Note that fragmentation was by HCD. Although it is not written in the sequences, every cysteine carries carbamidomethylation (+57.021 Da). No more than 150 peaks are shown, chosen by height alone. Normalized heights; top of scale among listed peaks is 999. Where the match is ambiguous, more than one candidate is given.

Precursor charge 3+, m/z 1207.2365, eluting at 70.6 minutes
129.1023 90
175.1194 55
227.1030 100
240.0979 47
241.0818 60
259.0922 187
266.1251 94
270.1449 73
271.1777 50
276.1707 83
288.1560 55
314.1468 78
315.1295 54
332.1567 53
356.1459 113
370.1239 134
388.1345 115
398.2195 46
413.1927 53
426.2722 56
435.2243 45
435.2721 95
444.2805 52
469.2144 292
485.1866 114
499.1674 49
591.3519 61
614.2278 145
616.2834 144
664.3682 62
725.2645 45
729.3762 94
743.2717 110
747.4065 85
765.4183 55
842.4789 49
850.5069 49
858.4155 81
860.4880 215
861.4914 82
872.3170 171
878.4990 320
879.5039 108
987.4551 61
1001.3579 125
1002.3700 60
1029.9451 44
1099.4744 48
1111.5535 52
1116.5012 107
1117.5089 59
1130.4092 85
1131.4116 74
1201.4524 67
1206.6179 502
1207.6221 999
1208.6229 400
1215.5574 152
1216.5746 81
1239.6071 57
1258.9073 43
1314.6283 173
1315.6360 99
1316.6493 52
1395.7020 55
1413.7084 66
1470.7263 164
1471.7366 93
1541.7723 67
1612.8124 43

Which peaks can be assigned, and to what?
int. PE 227.10
int. EE-H2O 241.08
int. EE 259.09
int. HQ 266.13
b3-H2O 270.14
int. FK 276.17
b3 288.16
y3-H2O 314.15
y3-NH3 315.13
y3 332.16
int. PEE 356.15
int. EEE-H2O 370.12
int. EEE 388.13
int. LFH 398.22
int. FHQ 413.19
b4 435.22
int. KTTI 444.28
y4 469.21
int. PEEE 485.19
int. PEEEE 614.23
y5 616.28
b6 664.37
y6 729.38
int. PEEEEE 743.27
b7-H2O 747.41
b7 765.42
a8 850.51
y7 858.42
b8-H2O 860.49
b8-H2O iso1 861.49
b8 878.50
b8 iso1 879.50
y8 987.46
y9-NH3 1099.47
y9 1116.50
y9 iso1 1117.51
y10 1215.56
y11 1314.63
y11 iso1 1315.64
y11 iso2 1316.65
y12-H2O 1395.70
y12 1413.71
y13 1470.73
y13 iso1 1471.74
y14 1541.77
y15 1612.81

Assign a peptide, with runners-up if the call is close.
STVFKTTIPEEEEEEEEAAGVVVEEELFHQQG
Confidence in the match: firm, 99%
Also possible: none

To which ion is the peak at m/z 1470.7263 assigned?
Ion y13 is the peak at m/z 1470.7263: the last 13 residues (GVVVEEELFHQQG), charge 1+.

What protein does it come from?
Lamin-B1 (LMNB1, P20700), residues 543 to 574.

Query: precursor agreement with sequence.
The calculated m/z equals 1207.2318; accordingly, the error equals +3.9 ppm.